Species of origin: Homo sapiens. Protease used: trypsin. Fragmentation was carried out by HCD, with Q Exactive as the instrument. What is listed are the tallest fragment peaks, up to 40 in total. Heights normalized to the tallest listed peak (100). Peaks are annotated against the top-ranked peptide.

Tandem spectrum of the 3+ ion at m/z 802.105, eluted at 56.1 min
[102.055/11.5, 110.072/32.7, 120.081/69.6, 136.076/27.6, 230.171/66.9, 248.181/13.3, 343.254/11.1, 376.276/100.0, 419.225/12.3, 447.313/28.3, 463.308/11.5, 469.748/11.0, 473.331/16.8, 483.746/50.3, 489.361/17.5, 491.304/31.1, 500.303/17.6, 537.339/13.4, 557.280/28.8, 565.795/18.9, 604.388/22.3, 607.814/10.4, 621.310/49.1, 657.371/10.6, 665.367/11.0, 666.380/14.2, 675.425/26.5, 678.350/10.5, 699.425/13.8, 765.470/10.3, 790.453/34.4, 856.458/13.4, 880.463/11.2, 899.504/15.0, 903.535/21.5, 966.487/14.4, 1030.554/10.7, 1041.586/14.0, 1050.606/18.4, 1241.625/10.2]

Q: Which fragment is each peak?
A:
ion	m/z
y1 +K[+229.1629]	376.28
y2 +D	491.30
y3 +L	604.39
y4 +A	675.43
y5 +D	790.45
y6 +L	903.54
y7 +F	1050.61
b1 +[+229.1629]-I	343.25
b3 +GH	537.34
b4 +E	666.38
b6^2 +NG	419.23
b7 +E	966.49
b7^2	483.75
b8^2 +F	557.28
b9 +Q	1241.63
b9^2	621.31
imm E	102.06
imm H	110.07
imm F	120.08
tag ion	230.17

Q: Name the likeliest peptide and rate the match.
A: [+229.1629]-IGHENGEFQIFLDALDK[+229.1629] (0.99)

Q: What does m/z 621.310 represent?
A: m/z 621.310 is identified as b9^2, representing the first 9 residues (IGHENGEFQ), charge 2+.

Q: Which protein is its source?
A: Carbonic anhydrase 3 (CA3, P07451), residues 149 to 165.

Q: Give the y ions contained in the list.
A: y1, y2, y3, y4, y5, y6 and y7.

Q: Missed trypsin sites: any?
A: Missed cleavages: none.